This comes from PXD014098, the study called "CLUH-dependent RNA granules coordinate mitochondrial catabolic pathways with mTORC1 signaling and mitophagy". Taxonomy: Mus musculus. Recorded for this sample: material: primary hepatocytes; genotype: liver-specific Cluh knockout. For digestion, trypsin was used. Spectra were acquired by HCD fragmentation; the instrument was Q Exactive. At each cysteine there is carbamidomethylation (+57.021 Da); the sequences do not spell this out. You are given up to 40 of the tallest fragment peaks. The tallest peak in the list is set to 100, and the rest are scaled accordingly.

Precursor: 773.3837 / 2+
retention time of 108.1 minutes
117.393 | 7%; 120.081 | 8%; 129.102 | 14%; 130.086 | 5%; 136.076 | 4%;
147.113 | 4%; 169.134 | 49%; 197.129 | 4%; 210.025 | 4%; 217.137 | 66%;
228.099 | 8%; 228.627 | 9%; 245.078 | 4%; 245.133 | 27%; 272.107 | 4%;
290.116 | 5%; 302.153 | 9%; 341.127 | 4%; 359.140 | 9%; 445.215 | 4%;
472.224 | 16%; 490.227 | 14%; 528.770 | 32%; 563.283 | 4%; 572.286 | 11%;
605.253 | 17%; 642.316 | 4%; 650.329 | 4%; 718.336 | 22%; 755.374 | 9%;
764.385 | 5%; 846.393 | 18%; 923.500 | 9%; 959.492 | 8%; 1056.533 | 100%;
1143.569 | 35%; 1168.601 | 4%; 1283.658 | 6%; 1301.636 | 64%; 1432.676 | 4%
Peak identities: y_5 = 605.253, y_6 = 718.336, y_7 = 846.393, y_8 = 959.492, y_9^2 = 528.770, y_10 = 1143.569, y_10^2 = 572.286, y_12 = 1301.636, y_13 = 1432.676, b_2 = 245.133, b_3 = 302.153, b_5 = 490.227, b_10 = 1056.533, b_12 = 1283.658, y_2-H2O = 245.078, y_10-H2O^2 = 563.283, y_12-H2O^2 = 642.316, b_5-H2O = 472.224, b_9-H2O = 923.500, a_2 = 217.137, precursor-H2O^2 = 764.385, int MGT-H2O = 272.107, int MGT = 290.116
Proposed sequence: IMGTSPLQIDRAED
ID confidence: 99%
Modifications: none | Theoretical neutral mass: 1544.7505 Da | Mass error: +1.5 ppm | Bonds covered: 11 of 13 | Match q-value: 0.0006 | Protein: Carbamoyl-phosphate synthase [ammonia], mitochondrial (Cps1, Q8C196) | Residues: 1075-1088 | Protein's organism: Mus musculus | Observed mass: 1544.753 Da | Cleavage: one end was not made by the enzyme